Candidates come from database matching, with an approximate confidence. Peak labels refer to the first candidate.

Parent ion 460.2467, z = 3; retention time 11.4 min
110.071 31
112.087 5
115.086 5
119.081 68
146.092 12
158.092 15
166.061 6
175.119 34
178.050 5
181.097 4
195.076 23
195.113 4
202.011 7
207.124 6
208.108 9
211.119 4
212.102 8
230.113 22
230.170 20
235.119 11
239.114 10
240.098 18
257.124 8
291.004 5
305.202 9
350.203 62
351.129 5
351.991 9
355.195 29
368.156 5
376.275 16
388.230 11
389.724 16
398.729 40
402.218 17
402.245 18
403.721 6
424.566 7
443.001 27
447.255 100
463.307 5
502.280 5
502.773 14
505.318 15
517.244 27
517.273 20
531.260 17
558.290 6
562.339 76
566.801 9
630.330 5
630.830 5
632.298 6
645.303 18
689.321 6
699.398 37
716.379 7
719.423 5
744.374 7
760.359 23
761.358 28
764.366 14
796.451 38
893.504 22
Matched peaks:
H immonium 110.071
PP internal 195.113
PH-28 internal 207.124
b2-18 212.102
b2 230.113
intact tag 230.170
PH internal 235.119
QQ internal 257.124
y4^2 350.203
y1 376.275
y5-18^2 389.724
y5^2 398.729
y6^2 447.255
y7-18^2 502.280
y7-17^2 502.773
y2 505.318
y3 562.339
y8-17^2 566.801
y9-17^2 630.830
y4 699.398
y5 796.451
y6 893.504
Leading candidate: TQQQPPHGEK[TMT6plex]
Confidence: near certain
Monoisotopic mass: 1377.7204 Da
Precursor error: -1.5 ppm
Backbone bonds with an ion: 7 of 9
Protein's organism: Mus musculus
Residues the ladder does not order: T1-Q2

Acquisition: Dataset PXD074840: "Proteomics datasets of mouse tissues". Derived from Mus musculus. Experimental condition: strain: C57BL/6N; sex: male and female mixed in TMT set. Proteins were subjected to digestion with trypsin. MS2 spectra: HCD, acquired on Orbitrap Exploris 240.